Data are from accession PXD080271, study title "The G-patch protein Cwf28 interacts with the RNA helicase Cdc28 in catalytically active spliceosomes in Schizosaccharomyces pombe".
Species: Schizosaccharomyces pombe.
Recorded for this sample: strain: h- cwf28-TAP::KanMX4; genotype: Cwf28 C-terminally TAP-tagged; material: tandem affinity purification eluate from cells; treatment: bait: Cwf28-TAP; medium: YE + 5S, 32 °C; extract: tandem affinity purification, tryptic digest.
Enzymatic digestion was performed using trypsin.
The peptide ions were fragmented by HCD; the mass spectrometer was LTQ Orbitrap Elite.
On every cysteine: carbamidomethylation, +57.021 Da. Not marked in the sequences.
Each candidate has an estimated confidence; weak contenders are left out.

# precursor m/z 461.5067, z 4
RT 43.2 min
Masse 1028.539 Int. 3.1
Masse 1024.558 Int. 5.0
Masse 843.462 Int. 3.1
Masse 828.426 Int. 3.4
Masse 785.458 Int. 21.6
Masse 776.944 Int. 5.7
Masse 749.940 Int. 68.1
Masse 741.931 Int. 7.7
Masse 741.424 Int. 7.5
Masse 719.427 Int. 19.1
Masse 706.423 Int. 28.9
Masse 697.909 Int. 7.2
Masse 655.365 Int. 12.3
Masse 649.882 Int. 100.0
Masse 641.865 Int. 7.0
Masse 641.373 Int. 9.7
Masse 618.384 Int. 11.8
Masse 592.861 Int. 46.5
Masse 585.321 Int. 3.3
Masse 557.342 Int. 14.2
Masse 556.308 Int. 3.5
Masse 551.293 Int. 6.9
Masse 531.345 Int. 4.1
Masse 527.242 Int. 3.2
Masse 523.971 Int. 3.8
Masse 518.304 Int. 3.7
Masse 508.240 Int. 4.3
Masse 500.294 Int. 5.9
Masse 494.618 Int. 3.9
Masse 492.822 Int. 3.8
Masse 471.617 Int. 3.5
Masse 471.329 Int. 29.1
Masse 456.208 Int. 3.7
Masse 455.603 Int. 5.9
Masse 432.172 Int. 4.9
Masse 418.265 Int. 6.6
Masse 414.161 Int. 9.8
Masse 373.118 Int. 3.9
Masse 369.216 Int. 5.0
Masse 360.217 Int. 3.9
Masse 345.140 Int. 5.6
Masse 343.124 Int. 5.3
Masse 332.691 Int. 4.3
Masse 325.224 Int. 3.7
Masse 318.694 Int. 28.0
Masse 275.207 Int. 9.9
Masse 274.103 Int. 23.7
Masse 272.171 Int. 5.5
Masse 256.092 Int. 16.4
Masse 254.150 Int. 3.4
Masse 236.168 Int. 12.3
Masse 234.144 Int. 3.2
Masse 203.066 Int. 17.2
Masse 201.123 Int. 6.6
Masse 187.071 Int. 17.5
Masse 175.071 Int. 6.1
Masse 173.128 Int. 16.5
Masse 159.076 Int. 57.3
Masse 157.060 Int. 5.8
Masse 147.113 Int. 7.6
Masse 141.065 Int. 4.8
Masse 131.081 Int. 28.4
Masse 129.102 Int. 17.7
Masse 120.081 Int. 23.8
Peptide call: ASDASLNAERPLFPVKK [very strong, 99%]
Precursor mass error: -1.2 ppm
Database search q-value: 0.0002
Protein's organism: Schizosaccharomyces pombe
Labelled peaks: imm F = 120.081, y1-H2O = 129.102, a2 = 131.081, b2-H2O = 141.065, y1 = 147.113, b2 = 159.076, internal-SL-CO = 173.128, internal-SD-CO = 175.071, internal-DA = 187.071, internal-SL = 201.123, internal-SD = 203.066, y4^2 = 236.168, b3-H2O = 256.092, b3 = 274.103, y2 = 275.207, internal-PVK = 325.224, b4 = 345.140, b5-H2O = 414.161, b5 = 432.172, y4 = 471.329, y8^2 = 492.822, y13^3 = 500.294, b10^2 = 508.240, y14^3 = 523.971, b6-H2O = 527.242, y9^2 = 557.342, y10^2 = 592.861, y11-NH3^2 = 641.373, y11^2 = 649.882, y12-NH3^2 = 697.909, y12^2 = 706.423, y13-NH3^2 = 741.424, y13-NH3^2 isotope = 741.931, y13^2 = 749.940, y14-NH3^2 = 776.944, y14^2 = 785.458